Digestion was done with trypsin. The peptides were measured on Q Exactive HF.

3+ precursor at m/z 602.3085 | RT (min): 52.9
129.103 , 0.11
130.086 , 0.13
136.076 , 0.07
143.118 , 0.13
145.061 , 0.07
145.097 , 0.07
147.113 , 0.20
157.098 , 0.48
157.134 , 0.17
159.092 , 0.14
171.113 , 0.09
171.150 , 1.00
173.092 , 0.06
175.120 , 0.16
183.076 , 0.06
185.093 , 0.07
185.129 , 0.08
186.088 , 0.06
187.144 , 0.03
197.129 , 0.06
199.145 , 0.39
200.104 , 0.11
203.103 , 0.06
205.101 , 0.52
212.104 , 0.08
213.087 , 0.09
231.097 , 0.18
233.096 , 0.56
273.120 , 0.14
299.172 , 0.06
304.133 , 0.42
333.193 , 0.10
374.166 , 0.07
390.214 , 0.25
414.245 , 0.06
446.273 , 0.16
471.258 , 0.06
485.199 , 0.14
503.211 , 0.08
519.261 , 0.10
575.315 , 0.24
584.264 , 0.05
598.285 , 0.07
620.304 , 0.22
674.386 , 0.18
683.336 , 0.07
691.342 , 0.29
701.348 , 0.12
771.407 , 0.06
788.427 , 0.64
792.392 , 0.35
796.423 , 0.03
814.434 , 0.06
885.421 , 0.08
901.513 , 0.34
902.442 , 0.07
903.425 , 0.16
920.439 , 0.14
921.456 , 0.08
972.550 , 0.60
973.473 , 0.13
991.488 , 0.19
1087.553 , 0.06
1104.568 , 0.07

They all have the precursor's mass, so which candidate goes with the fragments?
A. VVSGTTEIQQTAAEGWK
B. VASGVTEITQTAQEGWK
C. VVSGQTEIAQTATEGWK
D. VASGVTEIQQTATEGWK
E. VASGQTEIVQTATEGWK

C - VVSGQTEIAQTATEGWK. Compare the matched b and y ions: 5 for A, 6 for B, 13 for C, 9 for D and 9 for E.

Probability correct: 99%
Peak annotations: 129.103 (y1-H2O) | 130.086 (y1-NH3) | 147.113 (y1) | 159.092 (imm. W) | 171.150 (a2) | 199.145 (b2) | 273.120 (SGQ internal) | 333.193 (y2) | 374.166 (SGQT internal) | 390.214 (y3) | 471.258 (b5) | 519.261 (y4) | 620.304 (y5) | 683.336 (b7-H2O) | 691.342 (y6) | 701.348 (b7) | 792.392 (y7) | 796.423 (b8-H2O) | 814.434 (b8) | 902.442 (y8-H2O) | 903.425 (y8-NH3) | 973.473 (y9-H2O) | 991.488 (y9) | 1087.553 (y10-NH3) | 1104.568 (y10)
Apparently also in the isolation window: TMAINVEGTLR (2+, m/z 602.82): 175.120 (y1) | 233.096 (b2) | 304.133 (b3) | 446.273 (y4) | 575.315 (y5) | 674.386 (y6) | 788.427 (y7) | 901.513 (y8) | 972.550 (y9)